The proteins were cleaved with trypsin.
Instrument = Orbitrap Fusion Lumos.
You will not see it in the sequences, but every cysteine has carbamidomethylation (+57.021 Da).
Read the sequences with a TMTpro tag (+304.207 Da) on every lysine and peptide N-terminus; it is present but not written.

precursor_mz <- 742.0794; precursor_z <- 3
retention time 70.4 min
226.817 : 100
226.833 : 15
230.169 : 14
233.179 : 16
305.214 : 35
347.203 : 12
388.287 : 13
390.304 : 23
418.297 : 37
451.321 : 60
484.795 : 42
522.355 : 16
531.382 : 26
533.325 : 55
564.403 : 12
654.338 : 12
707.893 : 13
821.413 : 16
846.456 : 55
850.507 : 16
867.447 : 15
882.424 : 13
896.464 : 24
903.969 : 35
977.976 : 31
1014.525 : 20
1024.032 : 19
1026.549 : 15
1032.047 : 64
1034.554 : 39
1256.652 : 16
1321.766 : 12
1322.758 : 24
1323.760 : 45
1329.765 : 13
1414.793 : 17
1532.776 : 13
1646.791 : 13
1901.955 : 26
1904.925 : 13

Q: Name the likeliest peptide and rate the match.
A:
1. IN[+0.9840]NYGFIETPYRK - 99%

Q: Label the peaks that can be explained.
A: whole tag (305.214), a1 (390.304), b1 (418.297), y1 (451.321), y5²⁺ (484.795), b2 (533.325), y9²⁺ (707.893), y11²⁺ (846.456), y4-NH3 (850.507), b5 (867.447), y12²⁺ (903.969), b6 (1014.525), b8 (1256.652), y9 (1414.793)

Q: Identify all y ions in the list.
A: y1, y5, y9, y11 and y12.

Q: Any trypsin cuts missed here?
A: 1 found, after R12.